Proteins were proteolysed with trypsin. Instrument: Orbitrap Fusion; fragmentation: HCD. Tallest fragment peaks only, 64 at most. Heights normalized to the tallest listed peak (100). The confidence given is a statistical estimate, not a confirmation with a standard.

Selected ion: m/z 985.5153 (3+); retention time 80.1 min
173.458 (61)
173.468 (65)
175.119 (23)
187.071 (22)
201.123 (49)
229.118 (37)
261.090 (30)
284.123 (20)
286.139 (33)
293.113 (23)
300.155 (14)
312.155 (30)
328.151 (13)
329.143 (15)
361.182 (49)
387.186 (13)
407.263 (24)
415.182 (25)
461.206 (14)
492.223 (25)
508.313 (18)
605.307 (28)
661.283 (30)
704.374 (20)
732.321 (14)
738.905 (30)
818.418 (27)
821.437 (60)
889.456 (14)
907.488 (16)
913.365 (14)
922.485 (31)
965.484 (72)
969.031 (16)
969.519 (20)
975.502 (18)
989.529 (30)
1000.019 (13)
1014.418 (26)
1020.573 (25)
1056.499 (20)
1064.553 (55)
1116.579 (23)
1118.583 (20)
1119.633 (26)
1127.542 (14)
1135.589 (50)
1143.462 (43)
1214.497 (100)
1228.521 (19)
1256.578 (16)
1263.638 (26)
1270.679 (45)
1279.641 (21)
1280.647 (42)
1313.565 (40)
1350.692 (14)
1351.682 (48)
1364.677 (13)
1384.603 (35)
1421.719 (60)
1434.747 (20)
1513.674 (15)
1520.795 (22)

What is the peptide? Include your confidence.
DLGEPPLVTPSSQIVGTQAVFNVLMGER
Confidence in the match: confident

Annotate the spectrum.
175.119 is y1+; 187.071 is internal GE; 201.123 is a2+; 229.118 is b2+; 284.123 is internal GEP; 286.139 is b3+; 300.155 is internal LGE; 361.182 is y3+; 387.186 is a4+; 407.263 is internal PPLV; 415.182 is b4+; 492.223 is y4+; 508.313 is internal PPLVT; 605.307 is y5+; 704.374 is y6+; 818.418 is y7+; 821.437 is b8+; 922.485 is b9+; 965.484 is y8+; 1064.553 is y9+; 1135.589 is y10+; 1263.638 is y11+; 1270.679 is y24++; 1421.719 is y13+; 1434.747 is b14+; 1520.795 is y14+

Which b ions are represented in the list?
b2, b3, b4, b8, b9 and b14.